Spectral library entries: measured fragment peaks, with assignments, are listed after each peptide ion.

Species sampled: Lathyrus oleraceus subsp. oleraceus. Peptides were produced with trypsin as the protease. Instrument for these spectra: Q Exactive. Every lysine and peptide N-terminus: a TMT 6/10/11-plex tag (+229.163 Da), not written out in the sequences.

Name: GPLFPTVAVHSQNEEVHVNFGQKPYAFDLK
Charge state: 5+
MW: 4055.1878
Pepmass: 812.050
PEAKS
110.072 900 "imm(H)"
120.081 248 "imm(F)"
136.076 105 "imm(Y)"
169.097 46
171.113 59 "internal VA"
173.149 53
175.119 187
181.097 139 "internal PT-H2O"
186.153 60
199.108 63 "internal PT"
209.139 136 "internal VH-CO"
226.118 71
230.170 838 "tag ion"
235.115 57
237.135 176 "internal VH"
248.181 103
253.248 1000
255.252 728
257.261 475
259.267 372
287.192 93 "b1"
313.243 54
315.259 86
343.254 156
376.276 271 "y1"
421.752 59
444.209 66
449.188 72
462.280 128
469.334 127 "a3"
489.360 402 "y2"
497.329 352 "b3"
604.387 50 "y3"
610.414 80
616.403 140 "a4"
644.397 828 "b4"
681.451 188
723.460 55
751.458 81 "y4"
788.404 55
804.458 67 "y10-NH3(2+)"
822.496 82 "y5"
824.357 55
824.486 136 "b6-H2O"
842.497 280 "b6"
918.479 203 "b15(2+)"
941.563 73 "b7"
943.032 48
988.880 59
1012.602 222 "b8"
1082.610 296 "y7"
1111.672 161 "b9"
1335.758 78 "b11"
1624.953 158 "y10"
1707.913 129
1772.015 113 "y11"
1836.947 133
1886.053 399 "y12"
1936.025 107
1985.124 241 "y13"
2122.187 113 "y14"
2777.514 117
3119.748 168
5000.000 215
Conf.: 99%

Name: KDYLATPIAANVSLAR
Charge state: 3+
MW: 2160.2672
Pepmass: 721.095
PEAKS
110.066 27
158.092 19 "y1-NH3"
175.119 117 "y1"
183.149 118 "internal PI-CO"
211.144 64 "internal PI"
229.129 35 "y2-NH3"
230.170 181 "tag ion"
253.248 377
255.257 358
257.124 25 "internal AAN"
257.262 352
259.268 278
273.212 25
282.181 63 "internal PIA"
351.229 36
353.219 20 "internal PIAA"
365.169 30
376.275 34
446.273 46 "y4"
450.234 34
467.260 27 "internal PIAAN"
489.310 29
544.329 20
546.332 23
547.339 33
559.433 40 "a1"
566.329 22 "internal PIAANV"
587.429 39 "b1"
630.469 97
642.357 20 "y6-NH3"
659.383 57 "y6"
702.455 1000 "b2"
730.421 104 "y7"
795.491 20
801.458 286 "y8"
821.471 32
837.528 132 "a3"
865.518 478 "b3"
892.518 22
914.542 110 "y9"
950.607 375 "a4"
978.606 491 "b4"
994.573 35 "y10-NH3"
1005.649 25
1011.595 363 "y10"
1021.643 138 "a5"
1049.641 420 "b5"
1068.615 36
1089.667 50
1106.672 107
1112.645 58 "y11"
1122.693 108 "a6"
1132.681 260 "b6-H2O"
1150.688 219 "b6"
1183.682 72 "y12"
1229.728 21 "b7-H2O"
1247.740 27 "b7"
1360.825 77 "b8"
1431.866 69 "b9"
1459.833 45 "y14"
1574.847 23 "y15"
1616.939 21 "b11"
2004.141 52
2161.294 29
Conf.: 99%

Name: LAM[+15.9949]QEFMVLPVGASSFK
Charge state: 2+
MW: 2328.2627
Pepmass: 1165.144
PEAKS
110.071 49
120.081 45 "imm(F)"
136.076 29
138.055 47
169.134 24
173.150 60
175.156 23
186.153 48
188.160 42
204.087 25
212.103 30
230.170 799 "tag ion"
235.119 21
248.181 34
253.248 1000
254.150 41 "internal PVG"
255.254 816
257.261 535
258.108 26
259.268 298
273.212 82
279.116 32
315.259 211 "a1"
325.188 36 "internal PVGA"
331.241 21
343.254 410 "b1"
376.276 237 "y1"
386.297 38 "a2"
388.149 24
408.158 31 "internal EFM"
414.291 363 "b2"
497.329 132 "b3-CH4SO"
514.356 43
523.344 183 "y2"
562.329 23
571.378 27
583.824 24
597.392 34
610.377 168 "y3"
625.388 172 "b4-CH4SO"
690.294 26
697.407 191 "y4"
701.382 33
726.436 76
754.429 373 "b5-CH4SO"
768.447 70 "y5"
818.426 39 "b5"
825.467 199 "y6"
858.107 26
873.502 64
901.502 375 "b6-CH4SO"
965.497 44 "b6"
1003.579 47 "y8-H2O"
1021.589 617 "y8"
1032.540 310 "b7-CH4SO"
1096.540 85 "b7"
1104.635 41
1131.608 228 "b8-CH4SO"
1133.635 40
1134.678 132 "y9"
1244.691 71 "b9-CH4SO"
1609.025 41
1717.462 41
2177.279 48
Conf.: 98%

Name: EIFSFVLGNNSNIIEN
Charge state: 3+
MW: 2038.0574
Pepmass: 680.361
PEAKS
110.071 40
120.081 567 "imm(F)"
133.061 374 "y1"
172.072 39 "internal GN"
181.061 76
184.072 38 "internal NS-H2O"
199.071 42
200.139 57 "internal NI-CO"
202.082 121 "internal NS"
209.056 66
212.066 34
215.139 68 "internal IE-CO"
226.082 91
227.066 459
228.134 50 "internal NI"
229.093 45 "internal NN"
230.170 196 "tag ion"
243.134 87 "internal IE"
244.093 360 "y2-H2O"
253.247 187
255.253 139
257.261 116
259.269 99
269.088 47
298.114 43
299.098 45
315.167 37 "internal SNI"
331.218 65 "a1"
338.110 35
356.119 55
359.213 415 "b1"
376.276 41
418.231 41
435.126 40
444.303 82 "a2"
453.136 43
468.219 41
472.297 393 "b2"
538.226 40
548.210 44
555.255 38
566.220 50
583.246 60
591.372 60 "a3"
600.273 34
619.365 484 "b3"
651.312 36
678.402 70 "a4"
688.386 514 "b4-H2O"
706.398 1000 "b4"
807.466 40
819.548 36
825.469 388 "a5"
834.460 35
835.454 398 "b5-H2O"
851.428 32
852.470 35
853.465 988 "b5"
952.534 666 "b6"
995.525 39
1065.617 180 "b7"
1123.643 40
1215.933 41
1578.044 43
Conf.: 99%

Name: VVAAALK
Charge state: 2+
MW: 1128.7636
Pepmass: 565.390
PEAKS
110.071 34
120.081 19
173.149 40
175.119 41
175.157 11
186.153 38
188.160 34
229.167 17
230.170 730 "tag ion"
247.196 13
253.244 1000
255.249 756
257.257 474
259.264 298
273.213 16
274.160 14
289.208 11
301.244 192 "a1"
315.259 29
317.202 50
328.253 12
329.238 234 "b1"
343.254 15
351.312 19
376.275 189 "y1"
376.297 14
400.312 33 "a2"
414.327 14
428.307 180 "b2"
438.205 34
441.312 13
442.322 27
466.199 58
471.348 17 "a3"
489.360 67 "y2"
490.319 21
499.344 105 "b3"
537.272 32
541.391 26
560.398 67 "y3"
570.381 137 "b4"
589.385 22
631.432 54 "y4"
641.420 124 "b5"
643.206 12
655.351 15
657.507 20
692.543 15
702.471 129 "y5"
754.501 48 "b6"
801.540 137 "y6"
900.612 38
964.000 16
972.647 26
974.545 16
974.651 80
991.072 17
1023.413 19
1034.224 17
1129.771 349 "parent"
Conf.: 99%